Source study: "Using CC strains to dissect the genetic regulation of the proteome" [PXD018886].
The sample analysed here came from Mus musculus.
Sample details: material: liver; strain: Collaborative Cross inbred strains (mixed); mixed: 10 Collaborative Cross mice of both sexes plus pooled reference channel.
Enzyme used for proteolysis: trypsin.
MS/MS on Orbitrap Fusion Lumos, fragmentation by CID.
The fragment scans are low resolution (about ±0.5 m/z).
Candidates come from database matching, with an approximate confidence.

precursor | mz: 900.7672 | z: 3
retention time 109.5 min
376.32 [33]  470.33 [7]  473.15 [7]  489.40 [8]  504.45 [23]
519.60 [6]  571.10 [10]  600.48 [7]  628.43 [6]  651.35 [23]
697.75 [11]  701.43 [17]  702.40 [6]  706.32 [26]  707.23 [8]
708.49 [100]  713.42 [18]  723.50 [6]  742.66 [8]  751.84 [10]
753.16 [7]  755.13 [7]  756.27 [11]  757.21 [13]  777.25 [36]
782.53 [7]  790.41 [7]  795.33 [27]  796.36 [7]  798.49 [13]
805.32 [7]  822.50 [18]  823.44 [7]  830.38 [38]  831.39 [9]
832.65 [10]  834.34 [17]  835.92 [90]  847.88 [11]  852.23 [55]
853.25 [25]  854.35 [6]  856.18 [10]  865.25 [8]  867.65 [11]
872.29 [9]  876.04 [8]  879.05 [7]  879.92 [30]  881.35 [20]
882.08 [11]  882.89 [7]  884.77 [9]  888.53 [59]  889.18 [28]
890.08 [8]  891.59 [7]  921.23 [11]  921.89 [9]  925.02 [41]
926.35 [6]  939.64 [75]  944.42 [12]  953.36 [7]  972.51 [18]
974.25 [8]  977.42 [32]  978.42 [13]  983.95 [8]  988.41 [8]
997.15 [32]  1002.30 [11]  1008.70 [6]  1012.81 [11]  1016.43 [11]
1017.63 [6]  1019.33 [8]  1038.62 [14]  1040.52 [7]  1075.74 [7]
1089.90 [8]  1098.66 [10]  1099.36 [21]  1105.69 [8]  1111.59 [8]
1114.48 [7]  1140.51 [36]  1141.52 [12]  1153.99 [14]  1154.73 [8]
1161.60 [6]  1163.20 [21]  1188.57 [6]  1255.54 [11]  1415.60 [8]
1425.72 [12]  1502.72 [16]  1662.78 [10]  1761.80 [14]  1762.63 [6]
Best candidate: [+229.1629]-LMNIEFYDC[+57.0215]SC[+57.0215]VSGSGFQK[+229.1629]
Probability correct: 99%
PTMs: a TMT 6/10/11-plex tag on the N-terminus, carbamidomethylation on C9, carbamidomethylation on C11 and a TMT 6/10/11-plex tag on K19 | Explained intensity: 53% | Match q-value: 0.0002 | Protein's organism: Mus musculus | Order not fixed by the main ion series: L1-I4
Fragment annotation: 376.32 (y1) | 470.33 (y7++) | 504.45 (y2) | 651.35 (y3) | 701.43 (b4) | 702.40 (b4 13C) | 708.49 (y4 or b9++) | 723.50 (y11++) | 751.84 (b10++) | 795.33 (y5) | 796.36 (y5 13C) | 830.38 (b5) | 831.39 (b5 13C) | 834.34 (y6-H2O) | 852.23 (y6) | 853.25 (y6 13C) | 872.29 (b12-H2O++) | 881.35 (b12++) | 925.02 (b13++) | 939.64 (y7) | 944.42 (b14-H2O++) | 953.36 (b14++) | 977.42 (b6) | 978.42 (b6 13C) | 997.15 (b15++) | 1016.43 (b16-H2O++) | 1038.62 (y8) | 1089.90 (b17-H2O++) | 1099.36 (b17++) | 1140.51 (b7) | 1141.52 (b7 13C) | 1153.99 (b18-H2O++) | 1163.20 (b18++) | 1255.54 (b8) | 1415.60 (b9) | 1502.72 (b10) | 1662.78 (b11) | 1761.80 (b12) | 1762.63 (b12 13C)